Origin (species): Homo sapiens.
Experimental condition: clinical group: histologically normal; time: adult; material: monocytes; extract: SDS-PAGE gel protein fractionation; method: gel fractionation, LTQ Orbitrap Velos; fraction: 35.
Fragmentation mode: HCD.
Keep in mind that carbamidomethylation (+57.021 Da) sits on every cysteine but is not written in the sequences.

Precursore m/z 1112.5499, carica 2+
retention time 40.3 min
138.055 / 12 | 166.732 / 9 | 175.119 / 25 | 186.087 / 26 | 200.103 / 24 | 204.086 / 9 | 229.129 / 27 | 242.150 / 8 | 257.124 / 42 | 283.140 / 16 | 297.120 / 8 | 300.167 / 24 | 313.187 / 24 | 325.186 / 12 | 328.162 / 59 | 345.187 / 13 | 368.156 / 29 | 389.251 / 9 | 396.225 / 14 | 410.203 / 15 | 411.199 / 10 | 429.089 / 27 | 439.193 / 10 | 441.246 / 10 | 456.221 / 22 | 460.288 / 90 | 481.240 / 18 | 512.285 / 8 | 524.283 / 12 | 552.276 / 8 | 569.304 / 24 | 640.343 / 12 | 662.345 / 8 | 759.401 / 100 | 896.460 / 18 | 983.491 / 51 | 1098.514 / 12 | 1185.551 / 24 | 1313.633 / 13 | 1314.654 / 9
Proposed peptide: AGGAAQLALDK[+43.0058]SDSHPSDALTR
Confidence in the match: almost certain, 99%
Lower-ranked matches: none
Monoisotopic mass: 2223.0880 Da
Share of listed intensity explained: 73%
Taxon: Homo sapiens
Precursor neutral mass: 2223.085 Da
Residues whose order the peaks leave open: A1-G3, L9-K11, S17-D18, L20-T21
Fragment annotation:
| m/z | ion |
|---|---|
| 175.12 | y1 |
| 389.25 | y3 |
| 460.29 | y4 |
| 662.35 | y6 |
| 759.40 | y7 |
| 896.46 | y8 |
| 983.49 | y9 |
| 1098.51 | y10 |
| 1185.55 | y11 |
| 186.09 | b3 |
| 257.12 | b4 |
| 328.16 | b5 |
| 456.22 | b6 |
| 569.30 | b7 |
| 640.34 | b8 |
| 439.19 | b6-NH3 |
| 552.28 | b7-NH3 |
| 229.13 | a4 |
| 300.17 | a5 |
| 200.10 | internal AQ |
| 242.15 | internal QL |
| 313.19 | internal AQL |